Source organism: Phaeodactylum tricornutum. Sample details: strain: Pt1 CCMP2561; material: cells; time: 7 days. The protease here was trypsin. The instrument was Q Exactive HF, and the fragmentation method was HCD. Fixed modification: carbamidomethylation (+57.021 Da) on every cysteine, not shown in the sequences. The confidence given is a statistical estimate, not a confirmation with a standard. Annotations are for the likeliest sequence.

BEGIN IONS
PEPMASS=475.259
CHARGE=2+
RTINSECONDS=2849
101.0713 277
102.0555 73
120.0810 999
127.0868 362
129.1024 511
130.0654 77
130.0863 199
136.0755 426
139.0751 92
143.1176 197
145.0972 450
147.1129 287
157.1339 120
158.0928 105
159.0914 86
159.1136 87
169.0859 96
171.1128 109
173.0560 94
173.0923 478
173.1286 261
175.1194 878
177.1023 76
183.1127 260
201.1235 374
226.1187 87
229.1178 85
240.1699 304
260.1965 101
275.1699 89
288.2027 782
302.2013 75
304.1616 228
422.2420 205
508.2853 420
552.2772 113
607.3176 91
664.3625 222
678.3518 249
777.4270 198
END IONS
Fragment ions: 175.1194 (y1 +R) | 288.2027 (y2 +I) | 607.3176 (y5 +GFD) | 304.1616 (y5^2+) | 678.3518 (y6 +A) | 777.4270 (y7 +V) | 173.0923 (b2 +TA) | 158.0928 (y1-NH3) | 145.0972 (a2) | 143.1176 (internal-AV-CO) | 171.1128 (internal-AV) | 201.1235 (internal-DI-CO) | 229.1178 (internal-DI) | 120.0810 (immonium F)
Matches:
* TAVAGFDIR - 99%
Mods: none | Explained intensity: 51% | Bond coverage: 5 of 8 | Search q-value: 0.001 | Protein: C3H1-type domain-containing protein (PHATR_44042, B5Y560) | Location: 180-188 | Order taken from the database: T1-A2, G5-D7